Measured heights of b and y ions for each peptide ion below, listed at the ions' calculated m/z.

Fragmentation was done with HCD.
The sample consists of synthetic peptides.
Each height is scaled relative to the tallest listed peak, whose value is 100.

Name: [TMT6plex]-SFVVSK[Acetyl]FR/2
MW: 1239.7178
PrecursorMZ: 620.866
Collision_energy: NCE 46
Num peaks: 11
175.119 100 y1
317.202 69 b1
322.187 15 y2
464.271 93 b2
492.293 8 y3
563.339 86 b3
579.325 8 y4
662.407 31 b4
678.393 12 y5
749.440 21 b5
777.462 7 y6

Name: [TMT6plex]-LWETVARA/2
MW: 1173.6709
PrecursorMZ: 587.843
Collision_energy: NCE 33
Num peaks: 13
246.156 8 y2
317.193 6 y3
343.254 86 b1
416.262 7 y4
517.309 55 y5
529.334 38 b2
543.319 100 b7++
646.352 24 y6
658.376 55 b3
759.424 48 b4
832.431 82 y7
858.492 45 b5
929.529 26 b6

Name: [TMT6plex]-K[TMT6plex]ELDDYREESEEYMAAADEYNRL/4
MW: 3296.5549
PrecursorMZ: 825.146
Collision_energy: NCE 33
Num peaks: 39
288.203 4 y2
294.218 4 b1++
358.739 9 b2++
402.246 9 y3
415.281 4 b3++
472.794 15 b4++
503.277 2 b8+++
530.308 47 b5++
546.291 7 b9+++
565.309 24 y4
575.302 2 b10+++
587.428 2 b1
611.840 2 b6++
618.316 16 b11+++
661.330 80 b12+++
689.890 2 b7++
694.352 47 y5
715.684 100 b13+++
759.365 62 b14+++
783.044 65 b15+++
806.723 27 b16+++
809.379 45 y6
818.933 2 b9++
830.402 4 b17+++
868.744 11 b18+++
880.416 51 y7
911.758 4 b19+++
926.970 9 b11++
944.582 4 b4
951.453 47 y8
991.491 55 b12++
1022.490 42 y9
1073.023 45 b13++
1119.984 11 y18++
1138.543 20 b14++
1153.531 11 y10
1174.062 9 b15++
1209.580 4 b16++
1316.594 4 y11

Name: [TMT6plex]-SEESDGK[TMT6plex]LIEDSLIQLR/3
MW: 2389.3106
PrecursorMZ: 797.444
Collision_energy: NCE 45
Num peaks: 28
175.119 87 y1
288.203 15 y2
317.202 28 b1
365.235 7 y6++
416.262 12 y3
446.245 28 b2
529.346 9 y4
575.287 31 b3
596.317 40 b7++
642.430 7 y5
652.859 24 b8++
662.319 12 b4
709.401 12 b9++
729.462 100 y6
773.922 8 b10++
777.346 62 b5
807.493 10 y12++
831.435 44 b11++
834.368 10 b6
844.489 20 y7
874.951 16 b12++
908.523 3 y14++
931.493 4 b13++
973.531 16 y8
1086.615 16 y9
1191.626 3 b7
1199.699 11 y10
1661.863 2 b11

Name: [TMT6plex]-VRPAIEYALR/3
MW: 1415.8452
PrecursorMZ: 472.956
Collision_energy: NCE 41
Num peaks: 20
175.119 100 y1
243.174 10 b2++
288.203 11 y2
291.700 3 b3++
327.218 12 b4++
329.239 20 b1
359.240 17 y3
383.760 7 b5++
448.282 71 b6++
485.340 3 b2
522.303 37 y4
529.813 27 b7++
565.332 11 b8++
621.874 3 b9++
651.346 34 y5
764.430 14 y6
835.467 10 y7
895.556 15 b6
932.520 26 y8
1058.620 8 b7

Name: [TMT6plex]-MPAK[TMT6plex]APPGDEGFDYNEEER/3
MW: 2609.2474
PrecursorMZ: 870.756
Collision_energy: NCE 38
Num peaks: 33
175.119 55 y1
304.162 41 y2
361.211 98 b1
433.204 19 y3
443.783 63 b4++
458.263 6 b2
479.301 58 b5++
527.828 9 b6++
529.301 14 b3
562.247 8 y4
604.865 2 b8++
662.378 22 b9++
676.290 10 y5
726.900 6 b10++
755.410 11 b11++
778.810 7 y13++
827.337 12 y14++
828.945 2 b12++
839.353 100 y6
886.458 9 b13++
886.558 14 b4
954.380 13 y7
957.596 13 b5
1041.484 3 y16++
1101.448 6 y8
1125.529 13 y18++
1158.470 29 y9
1287.512 41 y10
1402.539 7 y11
1459.561 16 y12
1556.614 22 y13
1653.666 29 y14
1724.703 8 y15